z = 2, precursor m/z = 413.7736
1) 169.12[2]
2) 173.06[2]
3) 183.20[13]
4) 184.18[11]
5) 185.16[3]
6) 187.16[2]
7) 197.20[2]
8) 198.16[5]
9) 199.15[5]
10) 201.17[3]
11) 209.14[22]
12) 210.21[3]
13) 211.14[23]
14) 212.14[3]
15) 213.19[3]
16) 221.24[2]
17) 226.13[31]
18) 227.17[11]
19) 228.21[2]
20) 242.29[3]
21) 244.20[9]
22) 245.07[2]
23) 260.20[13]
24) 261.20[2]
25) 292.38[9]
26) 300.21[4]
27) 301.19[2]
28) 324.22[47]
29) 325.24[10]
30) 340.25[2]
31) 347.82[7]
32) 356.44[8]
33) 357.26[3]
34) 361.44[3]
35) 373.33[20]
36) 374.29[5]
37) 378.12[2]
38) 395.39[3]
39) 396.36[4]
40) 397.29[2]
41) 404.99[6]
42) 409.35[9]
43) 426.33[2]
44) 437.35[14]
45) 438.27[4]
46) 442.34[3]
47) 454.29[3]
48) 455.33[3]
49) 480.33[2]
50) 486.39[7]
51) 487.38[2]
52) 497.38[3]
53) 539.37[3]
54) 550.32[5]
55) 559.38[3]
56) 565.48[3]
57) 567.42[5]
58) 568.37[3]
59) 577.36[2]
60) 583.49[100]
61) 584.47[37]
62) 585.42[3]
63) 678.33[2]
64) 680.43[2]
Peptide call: TAAILIPK, 0.35; alternatively KVELPLK, 0.15; alternatively SVIPGLLK, 0.15
The fragments do not clearly separate these candidates.
Fragment assignments, taking the likeliest candidate:
b2 173.06
b3-H2O or y2-H2O 226.13
b3 or y2 244.20
y5²⁺ 292.38
y5 583.49
y5 isotope 584.47
b7 680.43

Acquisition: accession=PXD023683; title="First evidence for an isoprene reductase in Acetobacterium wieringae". An anaerobic enrichment culture dominated by Acetobacterium wieringae (with a minor Comamonas sp.) was grown on H2/bicarbonate with or without isoprene to find proteins involved in isoprene reduction to methylbutene. Label-free comparative metaproteomics of replicate cultures from both conditions was combined with metagenome-assembled genomes. Digestion protease: trypsin. Peptides were fragmented with HCD and the spectra were recorded on Orbitrap Fusion Lumos. The fragment scans are low resolution (about ±0.5 m/z).